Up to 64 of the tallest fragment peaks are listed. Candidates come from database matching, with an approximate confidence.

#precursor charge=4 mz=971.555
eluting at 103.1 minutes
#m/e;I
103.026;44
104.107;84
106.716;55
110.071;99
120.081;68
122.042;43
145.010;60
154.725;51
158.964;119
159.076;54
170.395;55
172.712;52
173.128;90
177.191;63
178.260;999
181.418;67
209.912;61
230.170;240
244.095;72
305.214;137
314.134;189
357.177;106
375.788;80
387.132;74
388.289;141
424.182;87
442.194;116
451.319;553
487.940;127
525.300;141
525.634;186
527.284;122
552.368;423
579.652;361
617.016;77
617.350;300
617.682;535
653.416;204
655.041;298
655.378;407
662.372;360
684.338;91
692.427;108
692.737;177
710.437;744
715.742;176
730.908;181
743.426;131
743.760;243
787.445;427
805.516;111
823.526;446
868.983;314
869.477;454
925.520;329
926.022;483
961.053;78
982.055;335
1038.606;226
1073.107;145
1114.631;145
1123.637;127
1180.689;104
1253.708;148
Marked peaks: 451.319: y1 +K[TMTpro] | 552.368: y2 +T | 653.416: y3 +T | 710.437: y4 +G | 823.526: y5 +L | 961.053: y16(2+) | 662.372: b3 +[TMTpro]-EID | 730.908: b7(2+) | 787.445: b8(2+) +L | 525.300: b8(3+) | 868.983: b9(2+) +Y | 579.652: b9(3+) | 925.520: b10(2+) +I | 617.350: b10(3+) | 982.055: b11(2+) +L | 655.041: b11(3+) | 1038.606: b12(2+) +L | 692.737: b12(3+) | 1253.708: b16(2+) | 692.427: y4-18 | 805.516: y5-18 | 1073.107: b13-18(2+) | 1123.637: b14-18(2+) | 159.076: int GT | 244.095: int DAG | 314.134: int PTD | 357.177: int DAGI | 442.194: int PTDAG | 110.071: Imm-H | 305.214: cleaved tag | 525.634: b8(3+) iso1 | 617.682: b10(3+) iso1 | 655.378: b11(3+) iso1 | 869.477: b9(2+) iso1 | 926.022: b10(2+) iso1
Suggested sequence: [TMTpro]-EIDK[TMTpro]NDHLYILLSTLEPTDAGILGTTK[TMTpro] 0.99
Elemental formula: C156[13C]21H291N35[15N]6O54; Monoisotopic mass: 3882.1812 Da; Share of listed intensity explained: 71%; Bonds covered: 13 of 26; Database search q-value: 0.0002; Protein match: Melanoma-associated antigen D1 (Maged2, Q9ER67); Location: 338-364; Residues whose order the peaks leave open: E1-D3, K4-H7, S13-E16, P17-I22

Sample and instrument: The sample analysed here came from Mus musculus. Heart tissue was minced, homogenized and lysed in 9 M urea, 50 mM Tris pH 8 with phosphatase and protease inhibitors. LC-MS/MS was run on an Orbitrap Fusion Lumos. The sample: material: heart. Protease for the digest: trypsin. Data were collected with HCD fragmentation on Orbitrap Fusion Lumos.